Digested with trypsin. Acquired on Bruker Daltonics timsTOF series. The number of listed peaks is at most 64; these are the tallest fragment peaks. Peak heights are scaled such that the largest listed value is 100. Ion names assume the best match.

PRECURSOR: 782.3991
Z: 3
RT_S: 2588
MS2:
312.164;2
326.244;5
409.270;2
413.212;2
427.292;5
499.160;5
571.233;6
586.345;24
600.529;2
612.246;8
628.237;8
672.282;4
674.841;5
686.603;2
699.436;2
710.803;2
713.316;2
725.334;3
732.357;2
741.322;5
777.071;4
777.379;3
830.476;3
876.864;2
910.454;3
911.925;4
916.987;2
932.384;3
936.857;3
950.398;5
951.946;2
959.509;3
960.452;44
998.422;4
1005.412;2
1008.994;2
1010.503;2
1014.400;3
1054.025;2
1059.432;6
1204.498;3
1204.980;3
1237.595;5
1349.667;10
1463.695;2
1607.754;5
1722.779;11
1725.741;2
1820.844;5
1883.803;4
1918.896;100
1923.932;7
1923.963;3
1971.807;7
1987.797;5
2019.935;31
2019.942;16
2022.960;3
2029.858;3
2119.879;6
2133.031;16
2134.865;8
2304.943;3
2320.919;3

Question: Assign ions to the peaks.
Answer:
- y4+, 586.345
- y5+, 699.436
- y6+, 830.476
- y7+, 959.509
- y10++, 674.841
- y11+, 1463.695
- y11++, 732.357
- y13+, 1607.754
- y14+, 1722.779
- y16+, 1918.896
- y17+, 2019.942
- y18+, 2133.031
- b3+, 326.244
- b4+, 427.292
- internal PVDGSD, 571.233

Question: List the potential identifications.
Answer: LVITPVDGSDPYEEMIPKWR
Confidence: confident
Alternatives: -

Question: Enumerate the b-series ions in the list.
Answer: b3 and b4.